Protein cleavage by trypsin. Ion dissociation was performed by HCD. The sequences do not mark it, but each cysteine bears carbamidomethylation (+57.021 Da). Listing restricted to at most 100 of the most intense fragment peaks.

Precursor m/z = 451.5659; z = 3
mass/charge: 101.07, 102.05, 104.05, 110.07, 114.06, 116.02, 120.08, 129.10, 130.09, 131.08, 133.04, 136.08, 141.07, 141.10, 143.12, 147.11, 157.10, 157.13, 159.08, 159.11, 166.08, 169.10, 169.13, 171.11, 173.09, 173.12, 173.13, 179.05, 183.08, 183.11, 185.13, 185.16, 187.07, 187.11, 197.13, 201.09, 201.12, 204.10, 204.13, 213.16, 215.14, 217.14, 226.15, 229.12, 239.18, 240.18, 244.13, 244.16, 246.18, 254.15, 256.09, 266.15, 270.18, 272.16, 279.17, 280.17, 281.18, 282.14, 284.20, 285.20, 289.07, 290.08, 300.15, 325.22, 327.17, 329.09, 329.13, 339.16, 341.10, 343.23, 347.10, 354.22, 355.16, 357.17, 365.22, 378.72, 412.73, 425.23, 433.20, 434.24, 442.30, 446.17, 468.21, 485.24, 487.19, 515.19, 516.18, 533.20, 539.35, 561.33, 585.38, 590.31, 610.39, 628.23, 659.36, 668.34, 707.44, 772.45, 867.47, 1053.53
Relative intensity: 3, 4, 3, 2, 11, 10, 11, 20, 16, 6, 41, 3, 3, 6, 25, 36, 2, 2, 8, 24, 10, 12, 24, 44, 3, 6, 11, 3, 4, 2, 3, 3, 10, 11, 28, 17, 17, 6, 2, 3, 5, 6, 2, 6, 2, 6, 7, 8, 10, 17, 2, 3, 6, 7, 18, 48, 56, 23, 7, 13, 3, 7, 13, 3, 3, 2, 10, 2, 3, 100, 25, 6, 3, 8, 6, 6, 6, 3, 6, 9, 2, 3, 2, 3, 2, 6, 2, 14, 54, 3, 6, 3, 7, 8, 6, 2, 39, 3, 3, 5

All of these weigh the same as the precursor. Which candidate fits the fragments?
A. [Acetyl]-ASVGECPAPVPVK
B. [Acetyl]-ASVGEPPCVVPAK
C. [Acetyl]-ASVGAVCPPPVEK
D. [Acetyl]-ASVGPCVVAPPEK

Option A: [Acetyl]-ASVGECPAPVPVK. The b and y ions that match come to 16 for A, 8 for B, 6 for C and 7 for D.

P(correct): 99%
Annotation:
imm. E 102.05
b1 114.06
y1-H2O 129.10
y1-NH3 130.09
imm. C(cam) 133.04
y1 147.11
a2 173.09
b2-H2O 183.08
b2 201.09
internal SVG 244.13
y2 246.18
internal PAP 266.15
y5++ 270.18
a3 272.16
b3-H2O 282.14
b3 300.15
y3-H2O 325.22
internal GEC-H2O 329.09
internal CPA 329.13
b4-H2O 339.16
y3 343.23
internal GEC 347.10
y7++ 354.22
b4 357.17
internal PAPV 365.22
y8++ 434.24
y4 442.30
internal VGEC 446.17
b5-H2O 468.21
y5 539.35
internal PAPVPV 561.33
y6 610.39
b6-H2O 628.23
y7 707.44
y8 867.47
y10 1053.53